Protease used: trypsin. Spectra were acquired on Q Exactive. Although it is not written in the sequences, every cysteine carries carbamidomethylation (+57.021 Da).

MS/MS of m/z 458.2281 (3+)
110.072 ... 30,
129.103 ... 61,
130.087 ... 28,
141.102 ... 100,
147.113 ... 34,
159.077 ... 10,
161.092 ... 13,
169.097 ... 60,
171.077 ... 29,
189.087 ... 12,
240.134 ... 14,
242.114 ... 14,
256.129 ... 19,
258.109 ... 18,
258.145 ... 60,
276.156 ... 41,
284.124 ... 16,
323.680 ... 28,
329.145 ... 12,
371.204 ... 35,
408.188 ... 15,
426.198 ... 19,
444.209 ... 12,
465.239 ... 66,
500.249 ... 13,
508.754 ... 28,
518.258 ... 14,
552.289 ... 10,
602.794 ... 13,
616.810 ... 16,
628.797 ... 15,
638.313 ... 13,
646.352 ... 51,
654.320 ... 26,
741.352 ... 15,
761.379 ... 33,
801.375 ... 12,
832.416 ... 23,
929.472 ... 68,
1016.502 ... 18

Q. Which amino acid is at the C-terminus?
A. Lysine [K].

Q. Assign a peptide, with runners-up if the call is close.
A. PASTSPADVRDEK [0.99]

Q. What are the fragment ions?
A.
m/z 147.113: y1
m/z 276.156: y2
m/z 646.352: y5
m/z 323.680: y5^2+
m/z 761.379: y6
m/z 832.416: y7
m/z 929.472: y8
m/z 465.239: y8^2+
m/z 1016.502: y9
m/z 508.754: y9^2+
m/z 602.794: y11^2+
m/z 638.313: y12^2+
m/z 169.097: b2
m/z 256.129: b3
m/z 444.209: b5
m/z 129.103: y1-18
m/z 130.087: y1-17
m/z 258.145: y2-18
m/z 426.198: b5-18
m/z 141.102: a2
m/z 159.077: internal AS
m/z 161.092: internal ST-28
m/z 171.077: internal ST-18
m/z 189.087: internal ST
m/z 284.124: internal PAD
m/z 371.204: internal DVR
m/z 500.249: internal VRDE
m/z 654.320: internal PADVRD